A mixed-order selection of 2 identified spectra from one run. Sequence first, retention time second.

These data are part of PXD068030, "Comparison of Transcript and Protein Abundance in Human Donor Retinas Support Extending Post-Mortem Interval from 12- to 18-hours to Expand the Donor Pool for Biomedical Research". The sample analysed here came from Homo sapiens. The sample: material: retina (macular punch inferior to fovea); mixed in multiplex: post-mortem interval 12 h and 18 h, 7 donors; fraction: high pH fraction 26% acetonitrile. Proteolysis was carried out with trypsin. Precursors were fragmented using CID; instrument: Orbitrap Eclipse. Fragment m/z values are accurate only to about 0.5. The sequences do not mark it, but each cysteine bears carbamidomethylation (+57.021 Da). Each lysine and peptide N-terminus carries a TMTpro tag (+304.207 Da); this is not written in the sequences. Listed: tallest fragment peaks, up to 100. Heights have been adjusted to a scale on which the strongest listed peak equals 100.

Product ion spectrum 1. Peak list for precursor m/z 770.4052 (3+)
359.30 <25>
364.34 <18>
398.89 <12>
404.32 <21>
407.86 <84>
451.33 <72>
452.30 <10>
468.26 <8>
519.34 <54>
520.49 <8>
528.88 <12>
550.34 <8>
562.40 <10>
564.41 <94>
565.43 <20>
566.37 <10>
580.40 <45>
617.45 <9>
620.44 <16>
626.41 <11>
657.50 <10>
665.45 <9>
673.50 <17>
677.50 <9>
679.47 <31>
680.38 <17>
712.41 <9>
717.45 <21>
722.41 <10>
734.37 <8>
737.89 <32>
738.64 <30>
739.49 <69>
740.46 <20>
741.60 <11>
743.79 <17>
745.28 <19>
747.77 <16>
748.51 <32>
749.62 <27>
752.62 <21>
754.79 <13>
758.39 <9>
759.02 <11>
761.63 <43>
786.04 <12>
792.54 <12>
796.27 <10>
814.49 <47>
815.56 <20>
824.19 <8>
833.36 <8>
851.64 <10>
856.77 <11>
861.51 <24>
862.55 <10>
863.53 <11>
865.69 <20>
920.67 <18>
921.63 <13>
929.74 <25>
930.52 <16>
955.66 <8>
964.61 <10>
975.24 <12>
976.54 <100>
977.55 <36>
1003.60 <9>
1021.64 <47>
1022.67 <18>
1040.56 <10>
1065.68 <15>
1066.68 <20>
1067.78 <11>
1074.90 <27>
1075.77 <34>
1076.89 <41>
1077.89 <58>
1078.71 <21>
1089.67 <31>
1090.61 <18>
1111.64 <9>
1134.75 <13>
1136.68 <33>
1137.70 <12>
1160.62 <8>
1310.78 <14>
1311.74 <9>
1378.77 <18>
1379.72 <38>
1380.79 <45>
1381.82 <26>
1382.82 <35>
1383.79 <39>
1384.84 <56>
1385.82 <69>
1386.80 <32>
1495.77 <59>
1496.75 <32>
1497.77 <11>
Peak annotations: 359.30 [y3²⁺] | 407.86 [y4²⁺] | 451.33 [y1] | 452.30 [y1+i] | 468.26 [b1] | 562.40 [y2-H2O] | 580.40 [y2] | 617.45 [b8-H2O²⁺] | 626.41 [b3] | 673.50 [y8²⁺] | 717.45 [y3] | 739.49 [b4] | 740.46 [b4+i] | 748.51 [b10²⁺] | 786.04 [y10²⁺] | 814.49 [y4] | 815.56 [y4+i] | 865.69 [b12²⁺] | 964.61 [b6] | 1040.56 [y6-H2O] | 1065.68 [b7] | 1380.79 [b9] | 1381.82 [b9+i] | 1495.77 [b10] | 1496.75 [b10+i]
Leading candidate: YGTLPQTWEDPHEK
Confidence in the match: 99%
Could also be: none
RT (min): 56.5

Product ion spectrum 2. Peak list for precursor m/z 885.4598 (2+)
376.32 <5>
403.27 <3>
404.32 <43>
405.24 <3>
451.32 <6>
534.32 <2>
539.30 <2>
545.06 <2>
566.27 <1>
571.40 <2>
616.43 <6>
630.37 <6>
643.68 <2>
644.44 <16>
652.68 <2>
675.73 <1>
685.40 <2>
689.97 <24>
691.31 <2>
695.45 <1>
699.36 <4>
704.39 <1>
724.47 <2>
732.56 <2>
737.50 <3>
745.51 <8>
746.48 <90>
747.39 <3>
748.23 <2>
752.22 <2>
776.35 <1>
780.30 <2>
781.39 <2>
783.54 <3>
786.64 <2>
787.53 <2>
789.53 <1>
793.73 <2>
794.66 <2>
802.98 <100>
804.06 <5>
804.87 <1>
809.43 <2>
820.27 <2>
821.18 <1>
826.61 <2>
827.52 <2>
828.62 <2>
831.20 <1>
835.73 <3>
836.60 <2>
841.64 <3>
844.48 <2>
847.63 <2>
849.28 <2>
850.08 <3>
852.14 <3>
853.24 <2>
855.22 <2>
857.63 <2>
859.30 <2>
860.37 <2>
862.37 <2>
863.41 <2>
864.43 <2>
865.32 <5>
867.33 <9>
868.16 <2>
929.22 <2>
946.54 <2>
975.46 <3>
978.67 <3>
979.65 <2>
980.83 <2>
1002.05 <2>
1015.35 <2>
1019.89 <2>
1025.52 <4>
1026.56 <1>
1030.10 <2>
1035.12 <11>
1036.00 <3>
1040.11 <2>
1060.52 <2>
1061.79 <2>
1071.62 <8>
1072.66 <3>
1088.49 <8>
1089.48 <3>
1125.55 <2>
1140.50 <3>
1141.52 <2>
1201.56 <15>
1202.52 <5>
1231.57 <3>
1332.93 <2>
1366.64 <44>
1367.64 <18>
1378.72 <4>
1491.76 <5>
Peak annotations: 376.32 [a1] | 404.32 [b1] | 405.24 [b1+i] | 630.37 [b3] | 699.36 [y5] | 745.51 [b4] | 827.52 [y6] | 1025.52 [y8] | 1026.56 [y8+i] | 1071.62 [b7] | 1072.66 [b7+i] | 1140.50 [y9] | 1141.52 [y9+i] | 1231.57 [b8] | 1366.64 [y11] | 1367.64 [y11+i] | 1378.72 [b9] | 1491.76 [b10]
Leading candidate: VPEDPTQCFLLF
Confidence in the match: 99%
Could also be: none
RT (min): 107.3